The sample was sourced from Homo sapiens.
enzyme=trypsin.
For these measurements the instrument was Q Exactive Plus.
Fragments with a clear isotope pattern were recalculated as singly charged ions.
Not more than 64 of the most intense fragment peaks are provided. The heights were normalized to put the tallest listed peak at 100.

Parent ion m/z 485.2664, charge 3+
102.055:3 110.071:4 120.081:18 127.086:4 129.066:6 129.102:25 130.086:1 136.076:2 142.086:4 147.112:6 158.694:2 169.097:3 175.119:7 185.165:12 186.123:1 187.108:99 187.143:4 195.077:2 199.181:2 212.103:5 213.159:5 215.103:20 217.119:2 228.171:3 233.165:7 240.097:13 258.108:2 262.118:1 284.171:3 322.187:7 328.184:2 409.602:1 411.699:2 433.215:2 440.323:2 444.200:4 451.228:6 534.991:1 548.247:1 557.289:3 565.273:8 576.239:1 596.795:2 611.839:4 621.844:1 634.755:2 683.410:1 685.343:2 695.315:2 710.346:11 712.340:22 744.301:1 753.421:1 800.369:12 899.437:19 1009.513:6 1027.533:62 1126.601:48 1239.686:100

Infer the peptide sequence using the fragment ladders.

The precursor ion (m/z 485.2664, charge 3+) has a neutral mass of 1452.777 Da.

y ions in order from the C-terminus, measured from water plus a proton (19.018):
y1 147.112: +128.094 = K
y2 284.171: +137.059 = H
y3 444.200: +160.029 = C(+57.02)
y4 557.289: +113.089 = L/I
y5 685.343: +128.054 = Q
y6 800.369: +115.026 = D
y7 899.437: +99.068 = V
y8 1027.533: +128.096 = K
y9 1126.601: +99.068 = V
y10 1239.686: +113.085 = L/I
From the final y ion to the full peptide (MH+): 214.10 = perhaps D + V (order unknown)

b ions, from the N-terminus, starting at a proton (1.007):
b2 215.103: +214.096 = perhaps D + V (order unknown)
b3 328.184: +113.081 = L/I

So far the sequence reads [214.096 Da]LVKVDQLC(+57.02)HK, with masses in place of the unread parts. Read L as L or I.

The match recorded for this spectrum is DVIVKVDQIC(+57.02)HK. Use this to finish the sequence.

214.096 Da is DV, whose residues add up to 214.095.
Total: 1452.776 Da calculated, 1452.777 Da from the precursor.

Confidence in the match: 99%
Annotation: immonium H = 110.071, y1-H2O = 129.102, y1-NH3 = 130.086, y1 = 147.112, int. VI-CO = 185.165, a2 = 187.108, int. VI = 213.159, b2 = 215.103, int. VK = 228.171, y2 = 284.171, b3 = 328.184, int. VIVK = 440.323, y3 = 444.200, y4 = 557.289, y10-NH3(2+) = 611.839, y5 = 685.343, y6 = 800.369, y7 = 899.437, y8-H2O = 1009.513, y8 = 1027.533, y9 = 1126.601, y10 = 1239.686